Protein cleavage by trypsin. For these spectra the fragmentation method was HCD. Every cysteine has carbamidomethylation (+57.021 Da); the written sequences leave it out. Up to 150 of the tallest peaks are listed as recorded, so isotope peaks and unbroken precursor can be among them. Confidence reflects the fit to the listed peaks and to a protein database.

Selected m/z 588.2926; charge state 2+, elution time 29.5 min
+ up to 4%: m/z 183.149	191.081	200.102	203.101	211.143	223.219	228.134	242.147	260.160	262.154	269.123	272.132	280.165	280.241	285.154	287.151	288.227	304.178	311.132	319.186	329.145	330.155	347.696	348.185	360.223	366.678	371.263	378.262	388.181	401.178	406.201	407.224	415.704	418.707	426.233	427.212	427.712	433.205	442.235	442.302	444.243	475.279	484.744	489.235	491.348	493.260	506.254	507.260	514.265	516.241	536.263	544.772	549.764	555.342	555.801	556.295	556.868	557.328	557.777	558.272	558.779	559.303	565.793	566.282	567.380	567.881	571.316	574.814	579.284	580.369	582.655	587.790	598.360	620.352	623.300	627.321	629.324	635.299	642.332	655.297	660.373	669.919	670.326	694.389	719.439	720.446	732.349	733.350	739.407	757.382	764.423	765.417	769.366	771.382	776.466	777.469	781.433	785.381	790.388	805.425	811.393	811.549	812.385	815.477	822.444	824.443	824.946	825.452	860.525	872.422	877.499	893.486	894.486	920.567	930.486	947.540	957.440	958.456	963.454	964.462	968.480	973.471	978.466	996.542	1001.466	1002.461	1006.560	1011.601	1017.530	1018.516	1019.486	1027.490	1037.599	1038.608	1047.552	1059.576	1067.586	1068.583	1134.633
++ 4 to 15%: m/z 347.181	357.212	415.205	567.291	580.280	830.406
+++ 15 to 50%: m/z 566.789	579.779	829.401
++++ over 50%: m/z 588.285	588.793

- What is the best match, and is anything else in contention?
  [Carbamyl]-FRPPETTER (near certain)

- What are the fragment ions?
  b1	191.081
int. TT	203.101
a2	319.186
b2-NH3	330.155
b2	347.181
b2 M+1	348.185
y6++	366.678
y3-NH3	388.181
y7-H2O++	406.201
y7++	415.205
y7++ M+1	415.704
b3-NH3	427.212
b7-H2O++	427.712
y8-NH3++	484.744
y8++	493.260
y4	506.254
y4 M+1	507.260
p-H2O++	579.284
p-NH3++	579.779
p-NH3++ M+1	580.280
y5	635.299
a5	642.332
b5	670.326
y6	732.349
y6 M+1	733.350
b6	771.382
y7-H2O	811.393
y7	829.401
y7 M+1	830.406
b7	872.422
y8-NH3	968.480
a8	973.471
b8	1001.466
b8 M+1	1002.461

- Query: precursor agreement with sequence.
  Calculated m/z 588.2938 implies an error of -2.1 ppm.

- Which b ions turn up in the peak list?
  b1, b2, b5, b6, b7 and b8.

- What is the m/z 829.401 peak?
  mz=829.401; ion=y7; description=the last 7 residues (PPETTER), charge 1+